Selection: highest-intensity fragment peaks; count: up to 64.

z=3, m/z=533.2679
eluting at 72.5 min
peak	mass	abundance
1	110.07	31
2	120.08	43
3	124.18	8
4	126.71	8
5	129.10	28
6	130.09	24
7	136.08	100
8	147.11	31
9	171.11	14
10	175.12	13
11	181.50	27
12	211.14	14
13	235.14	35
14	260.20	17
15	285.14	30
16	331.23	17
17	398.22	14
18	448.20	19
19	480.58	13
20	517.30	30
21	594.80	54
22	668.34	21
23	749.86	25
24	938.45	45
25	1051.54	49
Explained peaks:
y1: 147.11
y2: 260.20
y3: 331.23
y5: 517.30
y8: 938.45
y9: 1051.54
y10^2: 594.80
y11^2: 668.34
y12^2: 749.86
y1-H2O: 129.10
y1-NH3: 130.09
a2: 235.14
int FH: 285.14
int FHL: 398.22
int YFH: 448.20
immonium H: 110.07
immonium F: 120.08
immonium Y: 136.08
What it could be:
#1 VYFHLEEYGEALK [confident]
Elemental formula: C76H108N16O22
Calculated mass: 1596.7824 Da
Precursor error: -0.3 ppm
Share of listed intensity explained: 86%
Backbone bonds with an ion: 9 of 12
Source protein: Proteasome/cyclosome repeat-containing protein (TGME49_263060, S8F830)
Residues: 93-105
Protein's organism: Toxoplasma gondii
Precursor neutral mass: 1596.782 Da

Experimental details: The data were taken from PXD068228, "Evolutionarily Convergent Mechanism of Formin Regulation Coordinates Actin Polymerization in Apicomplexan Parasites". The sample material stems from Toxoplasma gondii ME49. The sample: strain: ME49; extract: in-gel tryptic digest. Protease used: trypsin. Tandem mass spectra were obtained on Orbitrap Eclipse.